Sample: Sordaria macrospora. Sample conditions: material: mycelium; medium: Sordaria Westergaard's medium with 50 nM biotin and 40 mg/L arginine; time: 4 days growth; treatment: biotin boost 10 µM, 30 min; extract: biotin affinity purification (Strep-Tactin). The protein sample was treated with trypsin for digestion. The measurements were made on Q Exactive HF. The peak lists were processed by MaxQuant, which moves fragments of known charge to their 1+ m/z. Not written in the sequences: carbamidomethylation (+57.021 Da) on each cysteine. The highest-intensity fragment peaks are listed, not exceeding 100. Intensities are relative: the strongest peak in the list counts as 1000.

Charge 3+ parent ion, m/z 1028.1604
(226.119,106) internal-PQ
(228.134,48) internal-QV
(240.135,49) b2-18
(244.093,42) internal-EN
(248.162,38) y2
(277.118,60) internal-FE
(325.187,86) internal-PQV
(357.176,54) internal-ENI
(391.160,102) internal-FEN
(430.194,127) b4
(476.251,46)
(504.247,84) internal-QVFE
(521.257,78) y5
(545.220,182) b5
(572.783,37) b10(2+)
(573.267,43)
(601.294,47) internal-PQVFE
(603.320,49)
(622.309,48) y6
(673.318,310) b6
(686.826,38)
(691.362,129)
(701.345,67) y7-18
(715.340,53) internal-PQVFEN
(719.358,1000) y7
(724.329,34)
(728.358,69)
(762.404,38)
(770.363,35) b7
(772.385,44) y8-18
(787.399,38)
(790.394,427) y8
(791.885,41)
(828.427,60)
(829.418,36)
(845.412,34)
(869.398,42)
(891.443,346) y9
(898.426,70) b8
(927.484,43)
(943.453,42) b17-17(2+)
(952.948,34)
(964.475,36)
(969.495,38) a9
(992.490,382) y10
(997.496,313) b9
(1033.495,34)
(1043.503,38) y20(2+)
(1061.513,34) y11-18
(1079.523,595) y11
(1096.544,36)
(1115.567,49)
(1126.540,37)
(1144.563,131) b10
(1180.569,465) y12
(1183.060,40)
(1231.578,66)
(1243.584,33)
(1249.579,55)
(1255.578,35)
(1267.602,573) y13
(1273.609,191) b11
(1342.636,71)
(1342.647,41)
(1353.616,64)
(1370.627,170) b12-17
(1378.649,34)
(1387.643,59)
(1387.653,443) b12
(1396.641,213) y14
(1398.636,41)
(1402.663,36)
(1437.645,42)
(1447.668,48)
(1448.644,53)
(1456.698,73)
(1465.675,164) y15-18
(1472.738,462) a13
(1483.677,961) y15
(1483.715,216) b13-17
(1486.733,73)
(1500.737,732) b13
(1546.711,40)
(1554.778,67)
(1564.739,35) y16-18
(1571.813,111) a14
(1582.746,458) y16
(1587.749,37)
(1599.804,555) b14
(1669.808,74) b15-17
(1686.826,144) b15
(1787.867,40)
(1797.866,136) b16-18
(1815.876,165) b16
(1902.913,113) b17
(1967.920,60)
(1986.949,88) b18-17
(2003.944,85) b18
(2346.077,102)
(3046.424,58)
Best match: KEGDDKPQVFENIVSESTSTTAPTSS[Formyl]ATK, possible; or KEGDDKPQVFENIVSESTSTTAPTS[Formyl]SATK, possible
Observed mass: 3081.459 Da